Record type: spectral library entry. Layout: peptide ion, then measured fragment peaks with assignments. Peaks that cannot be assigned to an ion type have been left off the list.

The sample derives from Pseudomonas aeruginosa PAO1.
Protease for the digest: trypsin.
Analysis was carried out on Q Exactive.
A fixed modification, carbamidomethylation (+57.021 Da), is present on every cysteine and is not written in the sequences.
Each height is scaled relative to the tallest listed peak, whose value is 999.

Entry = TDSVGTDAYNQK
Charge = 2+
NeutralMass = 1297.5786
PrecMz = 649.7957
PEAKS
286.102, 999 b3-H2O
896.408, 959 y8
217.081, 939 b2
304.113, 578 b3
389.212, 440 y3
159.113, 411 int SV-CO
623.315, 275 y5
189.087, 252 a2
839.387, 223 y7
738.342, 205 y6
552.278, 203 y4
1082.509, 185 y10
995.483, 181 y9
879.392, 160 y8-NH3
385.173, 158 b4-H2O
878.404, 151 y8-H2O
258.144, 149 y2-NH3
187.108, 136 int SV
372.188, 121 y3-NH3
275.172, 119 y2
257.161, 55 y2-H2O
256.094, 53 int GTD-H2O
243.108, 51 int NQ
345.141, 50 int GTDA
288.118, 48 int TDA
276.118, 48 a3
203.066, 40 int DS
274.103, 32 int GTD
169.098, 30 int SV-H2O
Probability: 0.99